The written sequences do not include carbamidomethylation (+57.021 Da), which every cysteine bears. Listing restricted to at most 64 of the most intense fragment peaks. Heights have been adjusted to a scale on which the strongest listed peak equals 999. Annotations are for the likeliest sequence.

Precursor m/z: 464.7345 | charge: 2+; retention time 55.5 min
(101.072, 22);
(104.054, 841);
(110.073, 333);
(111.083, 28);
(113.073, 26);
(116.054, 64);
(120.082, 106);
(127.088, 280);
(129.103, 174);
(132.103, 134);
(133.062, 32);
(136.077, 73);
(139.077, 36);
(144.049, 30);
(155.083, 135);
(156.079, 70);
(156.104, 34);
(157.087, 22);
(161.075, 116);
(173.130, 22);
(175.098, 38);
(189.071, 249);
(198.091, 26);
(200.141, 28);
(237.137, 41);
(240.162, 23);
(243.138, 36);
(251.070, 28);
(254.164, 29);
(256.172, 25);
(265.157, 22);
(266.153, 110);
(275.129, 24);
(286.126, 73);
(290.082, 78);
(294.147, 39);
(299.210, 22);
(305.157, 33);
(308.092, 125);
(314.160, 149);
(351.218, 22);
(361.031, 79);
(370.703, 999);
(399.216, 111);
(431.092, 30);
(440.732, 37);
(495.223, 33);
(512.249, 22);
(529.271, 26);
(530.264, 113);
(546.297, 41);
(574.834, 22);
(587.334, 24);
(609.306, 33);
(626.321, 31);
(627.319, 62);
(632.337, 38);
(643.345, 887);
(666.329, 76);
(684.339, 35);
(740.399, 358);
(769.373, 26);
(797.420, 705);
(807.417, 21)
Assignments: 132.103 is y1, 546.297 is y4, 643.345 is y5, 740.399 is y6, 370.703 is y6^2, 797.420 is y7, 399.216 is y7^2, 189.071 is b2, 286.126 is b3, 243.138 is y2-H2O, 529.271 is y4-NH3, 626.321 is y5-NH3, 161.075 is a2, 127.088 is int. GP-CO, 155.083 is int. GP, 254.164 is int. PR, 351.218 is int. PPR, 512.249 is int. PREE, 609.306 is int. PPREE, 104.054 is imm M
Top candidate: MGPPREEL
Reliability: 99%
PTMs: none | Chemical formula: C39H65N11O13S | Mass error: +6.5 ppm | Explained intensity: 67% | Bonds covered: 5 of 7 | Observed mass: 927.454 Da | Termini: one end was not made by the enzyme

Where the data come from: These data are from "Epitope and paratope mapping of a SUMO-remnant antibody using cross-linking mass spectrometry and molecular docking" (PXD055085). Species: Oryctolagus sp. 'Rabbit_OD'. Sample details: material: purified SUMO-remnant antibody; treatment: cross-linked with NQTGG peptide (DSS). The peptides result from digestion with chymotrypsin.